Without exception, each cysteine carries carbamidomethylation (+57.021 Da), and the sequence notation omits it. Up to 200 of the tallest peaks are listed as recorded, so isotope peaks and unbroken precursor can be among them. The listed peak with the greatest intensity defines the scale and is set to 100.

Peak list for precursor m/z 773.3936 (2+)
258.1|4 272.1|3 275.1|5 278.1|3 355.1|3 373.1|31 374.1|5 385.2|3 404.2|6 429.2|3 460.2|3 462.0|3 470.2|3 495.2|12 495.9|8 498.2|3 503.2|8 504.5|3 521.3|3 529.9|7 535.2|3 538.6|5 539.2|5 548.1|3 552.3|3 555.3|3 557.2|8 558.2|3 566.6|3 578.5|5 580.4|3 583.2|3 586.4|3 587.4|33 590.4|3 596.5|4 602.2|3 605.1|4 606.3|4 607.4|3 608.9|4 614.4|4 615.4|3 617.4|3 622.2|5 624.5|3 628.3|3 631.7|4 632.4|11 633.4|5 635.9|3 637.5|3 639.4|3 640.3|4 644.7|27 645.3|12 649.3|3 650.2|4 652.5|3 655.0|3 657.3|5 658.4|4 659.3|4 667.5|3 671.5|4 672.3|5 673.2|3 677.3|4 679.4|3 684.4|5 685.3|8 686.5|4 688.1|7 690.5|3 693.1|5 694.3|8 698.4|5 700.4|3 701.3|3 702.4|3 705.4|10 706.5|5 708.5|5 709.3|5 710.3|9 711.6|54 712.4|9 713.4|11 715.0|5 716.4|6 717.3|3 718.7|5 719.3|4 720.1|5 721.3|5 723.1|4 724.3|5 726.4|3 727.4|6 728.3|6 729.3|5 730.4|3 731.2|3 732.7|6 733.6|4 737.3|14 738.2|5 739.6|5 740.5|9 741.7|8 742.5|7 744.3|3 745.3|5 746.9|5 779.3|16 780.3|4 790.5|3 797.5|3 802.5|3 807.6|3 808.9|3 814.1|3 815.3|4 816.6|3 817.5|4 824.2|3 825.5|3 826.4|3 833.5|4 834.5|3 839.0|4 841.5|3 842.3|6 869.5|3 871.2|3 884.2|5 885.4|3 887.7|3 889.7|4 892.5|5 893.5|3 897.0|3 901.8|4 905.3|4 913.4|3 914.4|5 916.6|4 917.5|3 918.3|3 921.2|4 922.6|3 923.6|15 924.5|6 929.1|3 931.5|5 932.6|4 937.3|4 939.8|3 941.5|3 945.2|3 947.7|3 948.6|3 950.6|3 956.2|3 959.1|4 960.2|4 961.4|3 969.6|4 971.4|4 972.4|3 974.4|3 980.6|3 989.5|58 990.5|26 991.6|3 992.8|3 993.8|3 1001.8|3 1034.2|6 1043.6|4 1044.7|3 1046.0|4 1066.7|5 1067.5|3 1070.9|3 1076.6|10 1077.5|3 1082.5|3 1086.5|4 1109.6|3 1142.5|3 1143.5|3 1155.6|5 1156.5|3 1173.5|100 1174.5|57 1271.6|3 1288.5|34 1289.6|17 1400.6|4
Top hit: TGVDPSPLFEVEGAK - secure, 99%
PTMs: none; Calculated mass: 1544.7722 Da; Precursor error: +0.3 ppm; Explained intensity: 41%; Cleavages seen: 10 of 14; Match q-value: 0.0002; Taxon: Trypanosoma cruzi
Fragment annotation: 275.1 -> y3; 404.2 -> y4; 503.2 -> y5; 632.4 -> y6; 779.3 -> y7; 989.5 -> y9; 495.2 -> y9(2+); 1076.6 -> y10; 1173.5 -> y11; 587.4 -> y11(2+); 1288.5 -> y12; 644.7 -> y12(2+); 694.3 -> y13(2+); 373.1 -> b4; 470.2 -> b5; 557.2 -> b6; 914.4 -> b9; 1142.5 -> b11; 971.4 -> y9-H2O; 1155.6 -> y11-H2O; 355.1 -> b4-H2O; 539.2 -> b6-H2O; 374.1 -> b4 isotope; 558.2 -> b6 isotope; 633.4 -> y6 isotope; 780.3 -> y7 isotope; 990.5 -> y9 isotope; 1077.5 -> y10 isotope; 1143.5 -> b11 isotope; 1174.5 -> y11 isotope; 1289.6 -> y12 isotope

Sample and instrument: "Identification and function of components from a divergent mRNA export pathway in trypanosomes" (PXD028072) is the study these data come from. Organism: Trypanosoma cruzi Dm28c. Sample conditions: strain: Dm28c; genotype: wild type. The proteins had been digested by trypsin. Measured on LTQ Orbitrap XL ETD. The fragment scans are low resolution (about ±0.5 m/z).